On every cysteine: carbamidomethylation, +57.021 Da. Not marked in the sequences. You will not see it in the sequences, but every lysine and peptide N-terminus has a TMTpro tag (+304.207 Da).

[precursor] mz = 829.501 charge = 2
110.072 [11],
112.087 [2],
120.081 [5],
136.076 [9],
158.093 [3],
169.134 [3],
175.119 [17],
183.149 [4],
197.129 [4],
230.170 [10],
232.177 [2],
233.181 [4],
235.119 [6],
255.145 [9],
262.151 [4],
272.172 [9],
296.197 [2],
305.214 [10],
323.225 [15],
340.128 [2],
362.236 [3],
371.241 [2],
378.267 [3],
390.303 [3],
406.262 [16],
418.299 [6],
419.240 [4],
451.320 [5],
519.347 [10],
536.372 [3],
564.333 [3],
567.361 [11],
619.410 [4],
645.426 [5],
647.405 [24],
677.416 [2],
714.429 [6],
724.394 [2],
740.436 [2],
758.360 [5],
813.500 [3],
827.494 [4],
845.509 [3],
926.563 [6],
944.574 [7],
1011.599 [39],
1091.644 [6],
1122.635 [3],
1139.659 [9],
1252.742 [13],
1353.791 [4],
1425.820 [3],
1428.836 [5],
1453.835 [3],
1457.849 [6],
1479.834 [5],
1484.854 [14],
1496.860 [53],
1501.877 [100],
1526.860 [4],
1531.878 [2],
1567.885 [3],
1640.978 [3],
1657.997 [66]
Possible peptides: {"TLQPTVFPVVPR": 0.99}
Monoisotopic mass: 1656.9888 Da; Bond coverage: 9 of 11; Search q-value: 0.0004; Order not shown by the fragments: P4-T5, P8-V9
What each peak is:
1658.00  precursor
1011.60  y9
647.41  b3
175.12  y1
406.26  b1
1252.74  y11
567.36  y5
519.35  b2
305.21  tag ion
255.15  y2-NH3
1139.66  y10
272.17  y2
944.57  b6
1091.64  b7
926.56  b6-H2O
714.43  y6
120.08  imm. F
619.41  a3
827.49  b5-H2O
845.51  b5
813.50  y7
378.27  a1
1122.64  y10-NH3
158.09  y1-NH3
112.09  imm. R-NH3
371.24  y3
296.20  PVV internal

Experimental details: The biological source of the sample is Python bivittatus. Sample conditions: material: heart ventricle tissue; mixed: pooled feeding timepoints (TMT multiplex). Proteins were cut into peptides with trypsin. MS/MS acquired on Q Exactive HF-X. Charge deconvolution was applied to those fragments whose charge was readable.